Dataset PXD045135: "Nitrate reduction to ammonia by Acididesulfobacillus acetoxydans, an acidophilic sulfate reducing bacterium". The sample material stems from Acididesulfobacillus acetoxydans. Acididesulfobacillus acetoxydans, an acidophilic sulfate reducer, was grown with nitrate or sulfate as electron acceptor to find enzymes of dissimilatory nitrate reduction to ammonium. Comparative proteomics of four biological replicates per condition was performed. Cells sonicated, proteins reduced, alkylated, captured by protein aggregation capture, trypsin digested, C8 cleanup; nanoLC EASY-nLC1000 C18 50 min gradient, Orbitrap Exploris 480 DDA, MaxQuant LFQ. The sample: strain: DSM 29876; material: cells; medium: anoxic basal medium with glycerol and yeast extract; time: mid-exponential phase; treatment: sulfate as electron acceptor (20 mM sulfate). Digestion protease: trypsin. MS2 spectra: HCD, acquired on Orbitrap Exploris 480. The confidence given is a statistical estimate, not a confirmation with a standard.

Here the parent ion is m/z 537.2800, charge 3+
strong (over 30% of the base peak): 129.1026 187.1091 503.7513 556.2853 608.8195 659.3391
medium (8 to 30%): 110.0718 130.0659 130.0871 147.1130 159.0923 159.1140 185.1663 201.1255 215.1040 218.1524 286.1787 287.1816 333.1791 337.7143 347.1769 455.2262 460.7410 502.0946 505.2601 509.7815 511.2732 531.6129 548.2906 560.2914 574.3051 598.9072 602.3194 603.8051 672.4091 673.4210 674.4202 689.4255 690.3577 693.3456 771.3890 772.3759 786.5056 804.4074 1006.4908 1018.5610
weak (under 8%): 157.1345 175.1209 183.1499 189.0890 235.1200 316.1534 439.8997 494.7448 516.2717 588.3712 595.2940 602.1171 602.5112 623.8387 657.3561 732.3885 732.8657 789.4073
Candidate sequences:
1. NRVADHINTGQWAK	0.99
Modified residues: none
Molecular formula: C69H108N24O21
Calculated mass: 1608.8121 Da
Matched intensity: 30%
Bonds covered: 7 of 13
Source protein: Phosphoserine aminotransferase (serC, A0A8S0XUR1)
Taxon: Acididesulfobacillus acetoxydans
Neutral mass: 1608.818 Da
Peak annotations: 110.0718 is H immonium | 129.1026 is y(1)-H2O+ | 130.0871 is y(1)-NH3+ | 147.1130 is y(1)+ | 159.0923 is W immonium | 201.1255 is y(2)-NH3+ | 218.1524 is y(2)+ | 347.1769 is b(6)++ | 460.7410 is b(8)++ | 556.2853 is b(5)+ | 595.2940 is b(11)-NH3++ | 603.8051 is b(11)++ | 690.3577 is y(6)+ | 693.3456 is b(6)+ | 789.4073 is b(7)-NH3+ | 804.4074 is y(7)+